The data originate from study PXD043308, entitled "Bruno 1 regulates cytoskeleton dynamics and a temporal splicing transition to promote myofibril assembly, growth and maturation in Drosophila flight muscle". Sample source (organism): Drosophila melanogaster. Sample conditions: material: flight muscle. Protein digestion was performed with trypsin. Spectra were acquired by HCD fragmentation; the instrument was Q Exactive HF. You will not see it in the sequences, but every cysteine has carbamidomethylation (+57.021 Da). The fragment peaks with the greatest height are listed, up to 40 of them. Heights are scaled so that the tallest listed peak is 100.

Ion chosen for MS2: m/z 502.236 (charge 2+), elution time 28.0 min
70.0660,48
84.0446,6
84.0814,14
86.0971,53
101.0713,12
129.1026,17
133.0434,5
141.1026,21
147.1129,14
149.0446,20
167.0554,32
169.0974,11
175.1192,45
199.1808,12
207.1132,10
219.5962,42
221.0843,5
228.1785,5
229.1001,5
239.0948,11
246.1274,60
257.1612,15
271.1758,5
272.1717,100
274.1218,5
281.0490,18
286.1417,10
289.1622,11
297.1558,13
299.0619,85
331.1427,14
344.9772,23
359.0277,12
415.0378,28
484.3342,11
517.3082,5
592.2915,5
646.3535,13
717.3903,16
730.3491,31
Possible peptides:
#1 CLGATNDPR | confident
Modified residues: only the fixed ones; Matched intensity: 42%; Cleavages seen: 4 of 8; Organism: Drosophila melanogaster
Fragment assignments: y2 at 272.1717, a2 at 246.1274, imm. L/I at 86.0971, imm. P at 70.0660, y1 at 175.1192, y7 at 730.3491, b3 at 331.1427, a1 at 133.0434, b2 at 274.1218